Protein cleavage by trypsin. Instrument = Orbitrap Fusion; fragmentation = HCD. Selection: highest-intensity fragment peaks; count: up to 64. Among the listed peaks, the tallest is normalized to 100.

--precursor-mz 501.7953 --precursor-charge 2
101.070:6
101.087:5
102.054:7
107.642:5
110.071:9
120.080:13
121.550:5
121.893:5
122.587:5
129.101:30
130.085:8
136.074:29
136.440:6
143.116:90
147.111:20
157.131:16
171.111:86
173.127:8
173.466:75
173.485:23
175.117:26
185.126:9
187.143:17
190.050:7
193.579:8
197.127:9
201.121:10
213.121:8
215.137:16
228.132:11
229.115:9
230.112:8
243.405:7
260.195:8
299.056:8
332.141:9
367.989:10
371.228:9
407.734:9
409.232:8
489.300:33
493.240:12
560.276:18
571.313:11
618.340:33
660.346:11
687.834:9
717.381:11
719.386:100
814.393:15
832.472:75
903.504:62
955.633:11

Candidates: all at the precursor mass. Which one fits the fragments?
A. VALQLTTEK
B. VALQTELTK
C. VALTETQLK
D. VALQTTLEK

C, sequence VALTETQLK. For the b and y ions, the match counts are 5 for A, 5 for B, 8 for C and 5 for D.

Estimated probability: 99%
Annotation: {"719.386": "y6+", "143.116": "a2+", "171.111": "b2+", "832.472": "y7+", "903.504": "y8+", "489.300": "y4+", "618.340": "y5+", "129.101": "y1-H2O+", "147.111": "y1+", "187.143": "LT-CO internal", "215.137": "LT internal", "157.131": "AL-CO internal", "332.141": "TET internal", "197.127": "LT-H2O internal", "407.734": "y7-H2O++", "185.126": "AL internal", "371.228": "y3-NH3+", "260.195": "y2+", "230.112": "TQ internal", "130.085": "y1-NH3+", "102.054": "Imm-E", "101.070": "Imm-Q"}